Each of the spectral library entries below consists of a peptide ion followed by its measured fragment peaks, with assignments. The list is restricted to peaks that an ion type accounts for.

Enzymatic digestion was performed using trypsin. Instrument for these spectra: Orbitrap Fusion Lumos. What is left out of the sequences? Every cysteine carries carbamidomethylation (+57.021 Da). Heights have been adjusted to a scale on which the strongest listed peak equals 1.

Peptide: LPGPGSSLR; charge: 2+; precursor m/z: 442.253
-----
127.086  0.07 "int PG-CO"
155.081  0.16 "int PG"
175.119  0.06 "y_1"
183.149  0.10 "a_2"
211.144  0.05 "b_2"
268.165  0.02 "b_3"
288.204  0.01 "y_2"
299.669  0.02 "y_6-H2O²⁺"
328.178  0.01 "y_7-H2O²⁺"
375.233  0.02 "y_3"
376.705  0.01 "y_8-H2O²⁺"
462.265  0.04 "y_4"
519.287  0.20 "y_5"
616.340  0.92 "y_6"
655.352  0.03 "y_7-H2O"
656.335  0.03 "y_7-NH3"
673.361  1.00 "y_7"
770.414  0.82 "y_8"
-----
Confidence in the match: high, 99%

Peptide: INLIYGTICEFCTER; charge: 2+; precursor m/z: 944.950
-----
136.075  0.05 "immonium Y"
175.119  0.11 "y_1"
199.180  0.05 "int LI-CO"
200.139  0.10 "a_2"
211.107  0.08 "b_2-NH3"
227.174  0.03 "int LI"
228.134  1.00 "b_2"
249.159  0.04 "int IY-CO"
277.155  0.03 "int IY"
290.079  0.02 "int CE"
313.223  0.04 "a_3"
323.206  0.03 "b_3-H2O"
341.218  0.63 "b_3"
405.209  0.03 "y_3"
426.305  0.04 "a_4"
454.301  0.03 "b_4"
504.283  0.03 "int NLIY"
565.240  0.07 "y_4"
712.306  0.11 "y_5"
841.351  0.07 "y_6"
1001.379  0.31 "y_7"
1114.462  0.13 "y_8"
1215.509  0.12 "y_9"
1254.525  0.03 "y_10-H2O"
1255.512  0.04 "y_10-NH3"
1272.531  0.61 "y_10"
1417.582  0.04 "y_11-H2O"
1418.559  0.04 "y_11-NH3"
1435.593  0.81 "y_11"
1548.669  0.13 "y_12"
-----
Confidence in the match: high, 99%

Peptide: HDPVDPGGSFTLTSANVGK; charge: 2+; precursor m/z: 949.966
-----
110.071  0.28 "immonium H"
129.102  0.05 "y_1-H2O"
169.133  0.05 "int PV-CO"
186.124  0.05 "y_2-H2O"
197.129  0.05 "int PV"
204.135  0.15 "y_2"
235.080  0.05 "b_2-H2O"
253.093  1.00 "b_2"
303.203  0.04 "y_3"
312.155  0.10 "int DPV"
417.246  0.06 "y_4"
427.181  0.08 "int DPVD"
449.217  0.07 "b_4"
557.295  0.14 "y_6-H2O"
564.239  0.31 "b_5"
575.316  0.04 "y_6"
603.278  0.04 "b_12-H2O²⁺"
668.346  0.04 "y_14²⁺"
676.363  0.09 "y_7"
890.498  0.07 "y_9"
1092.481  0.09 "b_11-H2O"
1223.560  0.04 "b_12"
1335.693  0.30 "y_14"
1450.732  0.07 "y_15"
1646.824  0.09 "y_17"
-----
Confidence in the match: high, 99%